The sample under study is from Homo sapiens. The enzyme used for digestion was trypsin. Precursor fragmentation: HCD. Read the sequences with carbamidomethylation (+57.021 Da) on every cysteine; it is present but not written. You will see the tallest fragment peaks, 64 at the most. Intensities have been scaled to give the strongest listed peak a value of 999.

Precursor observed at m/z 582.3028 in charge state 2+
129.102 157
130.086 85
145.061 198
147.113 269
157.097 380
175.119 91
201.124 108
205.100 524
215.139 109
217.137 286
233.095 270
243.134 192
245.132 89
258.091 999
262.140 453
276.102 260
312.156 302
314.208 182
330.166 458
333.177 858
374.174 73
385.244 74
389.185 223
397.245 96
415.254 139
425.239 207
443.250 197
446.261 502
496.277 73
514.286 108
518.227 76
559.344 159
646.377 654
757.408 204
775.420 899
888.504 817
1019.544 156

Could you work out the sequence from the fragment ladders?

The 2+ precursor ion, m/z 582.3028, has neutral mass 1162.591 Da.

Series: y; read from: C-terminus; start: water plus a proton (19.018):
y1 147.113: +128.095 = K
y2 262.140: +115.027 = D
y3 333.177: +71.037 = A
y4 446.261: +113.084 = L/I
y5 559.344: +113.083 = L/I
y6 646.377: +87.033 = S
y7 775.420: +129.043 = E
y8 888.504: +113.084 = L/I
y9 1019.544: +131.040 = M
Delta (MH+ - last y): 144.05 = perhaps G + S (order unknown)

b-ion ladder, read starting at the N-terminus, from a single proton (1.007):
b 145.061: +144.054 = perhaps G + S (order unknown)
b 276.102: +131.041 = M
b 389.185: +113.083 = L/I
b 518.227: +129.042 = E

That gives (144.054 Da)MLESLLADK; these steps do not settle the rest. L stands for leucine or isoleucine, which have the same mass.

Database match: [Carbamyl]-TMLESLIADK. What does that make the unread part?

144.054 Da is [Carbamyl]-T, whose residues add up to 144.053.
Calculated mass 1162.590 Da; observed 1162.591 Da.

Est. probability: 99%
Annotated peaks:
129.102	y1-H2O
130.086	y1-NH3
145.061	b1
147.113	y1
201.124	SL internal
215.139	LE-CO internal
217.137	ML-CO internal
243.134	LE internal
245.132	ML internal
258.091	b2-H2O
262.140	y2
276.102	b2
312.156	LES-H2O internal
314.208	SLI internal
330.166	LES internal
333.177	y3
374.174	MLE internal
385.244	SLIA internal
389.185	b3
443.250	LESL internal
446.261	y4
518.227	b4
559.344	y5
646.377	y6
757.408	y7-H2O
775.420	y7
888.504	y8
1019.544	y9